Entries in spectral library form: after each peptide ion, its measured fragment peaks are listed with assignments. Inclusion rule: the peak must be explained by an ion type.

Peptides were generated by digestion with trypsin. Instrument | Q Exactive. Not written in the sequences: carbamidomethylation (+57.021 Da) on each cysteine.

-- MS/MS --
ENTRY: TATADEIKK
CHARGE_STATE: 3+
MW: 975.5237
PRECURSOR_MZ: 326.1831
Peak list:
101.108 (Intensität 22)[imm K]  102.055 (Intensität 52)[imm E]  129.103 (Intensität 999)[y(1)-H2O]  130.086 (Intensität 206)[y(1)-NH3]  145.098 (Intensität 937)[a(2)]  147.113 (Intensität 141)[y(1)]
155.082 (Intensität 99)[b(2)-H2O]  173.093 (Intensität 229)[b(2)]  256.130 (Intensität 36)[b(3)-H2O]  275.208 (Intensität 122)[y(2)]  288.120 (Intensität 35)[internal TAD]  316.114 (Intensität 98)[internal ADE]
388.291 (Intensität 51)[y(3)]  517.339 (Intensität 41)[y(4)]  632.363 (Intensität 99)[y(5)]
Reliability: 0.99